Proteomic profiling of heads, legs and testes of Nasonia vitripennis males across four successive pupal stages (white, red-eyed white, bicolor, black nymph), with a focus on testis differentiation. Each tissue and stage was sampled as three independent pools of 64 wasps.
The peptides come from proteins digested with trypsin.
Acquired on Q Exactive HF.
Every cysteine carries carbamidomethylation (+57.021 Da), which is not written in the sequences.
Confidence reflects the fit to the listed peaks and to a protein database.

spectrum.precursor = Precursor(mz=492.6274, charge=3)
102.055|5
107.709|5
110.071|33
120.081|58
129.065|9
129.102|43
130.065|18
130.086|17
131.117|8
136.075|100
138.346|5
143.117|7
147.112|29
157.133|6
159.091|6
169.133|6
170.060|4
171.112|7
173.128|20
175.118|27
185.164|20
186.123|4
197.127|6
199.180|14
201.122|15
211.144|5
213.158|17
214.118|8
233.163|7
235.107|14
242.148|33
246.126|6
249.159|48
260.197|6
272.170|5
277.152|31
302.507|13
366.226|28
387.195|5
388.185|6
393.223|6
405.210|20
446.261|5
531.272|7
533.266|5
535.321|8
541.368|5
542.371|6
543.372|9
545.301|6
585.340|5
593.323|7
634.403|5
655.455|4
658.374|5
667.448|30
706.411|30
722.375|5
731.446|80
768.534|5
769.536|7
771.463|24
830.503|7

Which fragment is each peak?
147.112 is y1 +K, 535.321 is y4 +LM(ox)K, 634.403 is y5 +V, 731.446 is y6 +P, 366.226 is y6^2, 830.503 is y7 +V, 129.065 is b2 +GA, 242.148 is b3 +L, 533.266 is b5 +QY, 129.102 is y1-H2O, 130.086 is y1-NH3, 405.210 is y3-NH3, 667.448 is y6-CH4SO, 585.340 is int. PVLM(ox)K, 136.075 is immonium Y

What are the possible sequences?
1. GALQYLVPVLM(ox)KK: 99%

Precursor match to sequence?
Computed m/z 492.6267, giving +1.5 ppm error.